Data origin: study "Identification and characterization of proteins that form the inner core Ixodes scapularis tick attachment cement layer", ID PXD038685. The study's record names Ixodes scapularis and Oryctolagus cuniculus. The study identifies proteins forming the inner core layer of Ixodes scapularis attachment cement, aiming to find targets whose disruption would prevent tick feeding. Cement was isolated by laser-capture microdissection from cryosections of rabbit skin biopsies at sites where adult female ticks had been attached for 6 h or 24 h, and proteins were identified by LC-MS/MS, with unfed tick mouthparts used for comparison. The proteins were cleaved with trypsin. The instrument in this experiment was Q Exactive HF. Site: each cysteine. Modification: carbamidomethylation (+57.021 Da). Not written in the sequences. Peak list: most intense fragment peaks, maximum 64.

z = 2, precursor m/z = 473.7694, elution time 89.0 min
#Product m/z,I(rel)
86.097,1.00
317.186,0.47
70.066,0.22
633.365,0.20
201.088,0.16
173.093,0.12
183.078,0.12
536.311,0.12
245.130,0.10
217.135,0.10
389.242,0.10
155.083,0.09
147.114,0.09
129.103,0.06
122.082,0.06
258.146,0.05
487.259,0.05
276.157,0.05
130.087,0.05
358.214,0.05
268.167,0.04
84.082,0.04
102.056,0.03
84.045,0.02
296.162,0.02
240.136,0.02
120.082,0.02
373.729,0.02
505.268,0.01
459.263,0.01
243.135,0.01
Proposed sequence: EALPFLEK, probability 99%
Modifications: none
Calculated monoisotopic mass: 945.5171 Da
Error: +7.5 ppm
Matched intensity: 93%
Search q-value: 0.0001
Measured neutral mass: 945.524 Da
Residues whose order the peaks leave open: E1-A2
Peak identities: 86.097 imm(L/I) | 317.186 y5^2+ | 70.066 imm(P) | 633.365 y5 | 201.088 b2 | 173.093 a2 | 183.078 b2-18 | 536.311 y4 | 245.130 int. PF | 217.135 int. PF-28 | 389.242 y3 | 147.114 y1 | 129.103 y1-18 | 258.146 y2-18 | 487.259 int. PFLE | 276.157 y2 | 130.087 y1-17 | 358.214 int. LPF | 84.082 imm(K-17) | 102.056 a1 | 84.045 imm(E-18) | 296.162 b3-18 | 120.082 imm(F) | 373.729 y6^2+ | 243.135 int. LE